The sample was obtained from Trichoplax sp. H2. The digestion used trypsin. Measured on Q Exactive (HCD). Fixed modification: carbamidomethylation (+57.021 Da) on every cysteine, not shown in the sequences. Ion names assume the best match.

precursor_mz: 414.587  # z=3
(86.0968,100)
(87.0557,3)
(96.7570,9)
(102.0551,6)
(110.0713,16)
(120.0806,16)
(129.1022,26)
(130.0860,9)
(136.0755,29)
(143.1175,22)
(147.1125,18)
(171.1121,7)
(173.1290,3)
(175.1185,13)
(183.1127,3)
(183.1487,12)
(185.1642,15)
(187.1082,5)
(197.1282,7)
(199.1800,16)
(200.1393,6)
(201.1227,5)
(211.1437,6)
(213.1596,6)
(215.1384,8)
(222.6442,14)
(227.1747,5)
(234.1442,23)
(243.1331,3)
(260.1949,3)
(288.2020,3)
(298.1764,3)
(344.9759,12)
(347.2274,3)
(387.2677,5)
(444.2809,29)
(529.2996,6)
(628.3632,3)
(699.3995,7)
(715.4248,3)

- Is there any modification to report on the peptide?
  The answer is no.

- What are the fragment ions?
  147.1125: y1, 234.1442: y2, 347.2274: y3, 444.2809: y4, 222.6442: y4^2+, 200.1393: b2, 529.2996: b5, 628.3632: b6, 699.3995: b7, 129.1022: y1-18, 130.0860: y1-17, 183.1127: b2-17, 143.1175: int. VA-28, 171.1121: int. VA, 173.1290: int. IS-28, 183.1487: int. PI-28, 197.1282: int. VP, 201.1227: int. IS, 211.1437: int. PI, 215.1384: int. IT, 298.1764: int. PIS, 86.0968: Imm-L/I

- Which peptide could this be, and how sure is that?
  AKITDVAVPISK (confidence 99%)

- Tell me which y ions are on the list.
  y1, y2, y3 and y4.

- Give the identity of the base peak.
  At m/z 86.0968 the ion is Imm-L/I, which denotes the immonium ion of leucine or isoleucine.